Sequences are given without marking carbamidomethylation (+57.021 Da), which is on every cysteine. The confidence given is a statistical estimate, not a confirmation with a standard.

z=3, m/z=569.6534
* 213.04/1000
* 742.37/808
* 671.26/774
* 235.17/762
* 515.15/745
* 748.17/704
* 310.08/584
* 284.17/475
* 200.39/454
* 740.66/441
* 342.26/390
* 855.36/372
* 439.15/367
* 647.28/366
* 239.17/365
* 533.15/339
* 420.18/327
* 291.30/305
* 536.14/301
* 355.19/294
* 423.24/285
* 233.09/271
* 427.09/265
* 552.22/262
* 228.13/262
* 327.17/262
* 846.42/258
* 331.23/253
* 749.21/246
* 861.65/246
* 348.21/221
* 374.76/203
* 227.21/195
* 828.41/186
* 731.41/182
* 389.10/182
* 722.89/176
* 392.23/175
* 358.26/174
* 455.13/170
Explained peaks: 291.30 -> y3 +GSK | 420.18 -> y4 +E | 533.15 -> y5 +I | 647.28 -> y6 +N | 748.17 -> y7 +T | 374.76 -> y7++ | 861.65 -> y8 +I | 740.66 -> y14++ | 228.13 -> b2 +NI | 846.42 -> b8 | 828.41 -> b8-H2O | 731.41 -> y7-NH3 or y14-H2O++ | 749.21 -> y7 M+1
Leading candidate: NIPHLLGTITNIEGSK (confidence 0.90)
Calculated mass: 1705.9363 Da
Error: +1.2 ppm
Explained intensity: 28%
Organism: Bacillus subtilis
Measured neutral mass: 1705.938 Da
Residues the ladder does not order: N1-I2, P3-T8, G14-K16

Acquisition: The sample derives from Bacillus subtilis subsp. subtilis NCIB 3610 = ATCC 6051 = DSM 10. Experimental condition: strain: NCIB 3610; material: pellicle biofilm cells; time: 32 h. The proteins underwent trypsin digestion. Precursors were fragmented using HCD. Fragment masses are of low resolution, good to about 0.5 m/z.